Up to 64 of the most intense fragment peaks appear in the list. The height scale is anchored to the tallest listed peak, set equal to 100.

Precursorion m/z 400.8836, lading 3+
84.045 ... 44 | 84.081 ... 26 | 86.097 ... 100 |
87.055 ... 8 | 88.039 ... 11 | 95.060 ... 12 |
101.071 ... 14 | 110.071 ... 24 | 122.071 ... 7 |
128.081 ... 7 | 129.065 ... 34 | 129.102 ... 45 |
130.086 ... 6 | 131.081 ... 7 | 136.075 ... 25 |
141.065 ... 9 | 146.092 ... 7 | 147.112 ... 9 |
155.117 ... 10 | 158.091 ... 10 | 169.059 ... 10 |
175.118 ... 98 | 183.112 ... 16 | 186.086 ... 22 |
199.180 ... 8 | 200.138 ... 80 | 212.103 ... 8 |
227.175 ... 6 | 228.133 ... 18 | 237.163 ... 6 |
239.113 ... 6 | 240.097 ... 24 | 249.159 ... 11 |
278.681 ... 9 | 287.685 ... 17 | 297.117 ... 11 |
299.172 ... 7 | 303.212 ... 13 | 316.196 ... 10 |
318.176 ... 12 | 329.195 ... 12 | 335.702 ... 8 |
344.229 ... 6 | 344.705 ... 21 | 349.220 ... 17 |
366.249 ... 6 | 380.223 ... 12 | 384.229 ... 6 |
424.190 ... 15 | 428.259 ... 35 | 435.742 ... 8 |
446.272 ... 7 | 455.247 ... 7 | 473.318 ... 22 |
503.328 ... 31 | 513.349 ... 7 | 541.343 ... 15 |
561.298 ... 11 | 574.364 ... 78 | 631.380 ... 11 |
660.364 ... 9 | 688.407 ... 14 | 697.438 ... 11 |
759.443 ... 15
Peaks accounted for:
- y1+, 175.12
- y2+, 303.21
- y4+, 473.32
- y4++, 237.16
- y5+, 574.36
- y5++, 287.69
- y6+, 631.38
- y6++, 316.20
- y7+, 688.41
- y7++, 344.71
- y8+, 759.44
- y8++, 380.22
- y1-NH3+, 158.09
- y3-NH3++, 200.14
- y5-H2O++, 278.68
- y7-H2O++, 335.70
- y9-NH3++, 435.74
- b2-H2O+, 239.11
- b2-NH3+, 240.10
- b3-NH3+, 297.12
- b4-H2O+, 424.19
- a1+, 101.07
- int AG, 129.07
- int QG, 186.09
- immonium Q-NH3, 84.05
- immonium K-NH3, 84.08
- immonium L/I, 86.10
Top hit: QQGQAGGTGLKR
How sure: very strong
PTMs: none | Intensity explained: 61% | Bond coverage: 7 of 11 | Protein's organism: Nitrospira moscoviensis | Precursor neutral mass: 1199.629 Da
Likely interfering peptide: RATVIVDKNGK (3+), giving y1+ 147.11, y3+ 318.18, b4+ 428.26, y4+ 446.27, b5+ 541.34, y5+ 561.30, y6+ 660.36

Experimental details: Taxonomy: Nitrospira moscoviensis. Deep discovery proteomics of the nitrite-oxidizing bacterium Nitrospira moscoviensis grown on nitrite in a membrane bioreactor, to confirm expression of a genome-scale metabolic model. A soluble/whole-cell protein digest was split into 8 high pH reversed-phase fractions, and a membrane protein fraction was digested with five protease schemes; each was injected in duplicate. Recorded for this sample: run type: fraction series; strain: M-1; genome: NZ_CP011801.1; material: cells; medium: NOB mineral salts medium with nitrite; setting: membrane bioreactor, steady state; extract: soluble protein fraction, high pH reversed-phase fractionated; fraction: high pH fraction 2. Digestion of the proteins employed trypsin. The mass spectrometer was Q Exactive.